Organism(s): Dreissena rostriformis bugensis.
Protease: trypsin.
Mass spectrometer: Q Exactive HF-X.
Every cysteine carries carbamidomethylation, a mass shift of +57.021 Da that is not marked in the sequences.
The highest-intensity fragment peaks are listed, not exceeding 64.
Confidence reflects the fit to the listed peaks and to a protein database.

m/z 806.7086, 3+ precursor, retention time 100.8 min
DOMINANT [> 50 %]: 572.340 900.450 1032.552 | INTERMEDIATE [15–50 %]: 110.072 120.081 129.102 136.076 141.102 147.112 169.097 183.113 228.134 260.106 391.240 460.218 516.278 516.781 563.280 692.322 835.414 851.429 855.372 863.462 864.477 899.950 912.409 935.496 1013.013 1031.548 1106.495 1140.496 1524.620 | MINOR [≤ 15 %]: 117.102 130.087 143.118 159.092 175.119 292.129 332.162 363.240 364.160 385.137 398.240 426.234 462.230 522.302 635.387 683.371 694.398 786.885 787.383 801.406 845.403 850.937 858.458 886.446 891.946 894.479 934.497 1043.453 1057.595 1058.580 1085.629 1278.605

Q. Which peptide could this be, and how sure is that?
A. VCISILHAPGDDPMGYETSAER (99%)

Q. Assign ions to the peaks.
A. immonium H at 110.072, immonium Y at 136.076, y(1) at 175.119, b(2) at 260.106, PGDD internal at 385.137, b(4) at 460.218, y(4) at 462.230, y(5) at 563.280, y(6) at 692.322, y(7) at 855.372, b(8) at 894.479, y(8) at 912.409, y(9) at 1043.453, y(10) at 1140.496, b(12) at 1278.605, y(14) at 1524.620

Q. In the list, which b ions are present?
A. b2, b4, b8 and b12.

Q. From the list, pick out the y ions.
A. y1, y4, y5, y6, y7, y8, y9, y10 and y14.

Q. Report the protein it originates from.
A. Ubiquitin-conjugating enzyme E2 G2 (DPMN_188825, A0A9D4DU57, Dreissena polymorpha), residues 79 to 100.

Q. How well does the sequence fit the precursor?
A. Error in ppm: +2.0 (calculated m/z 806.7070).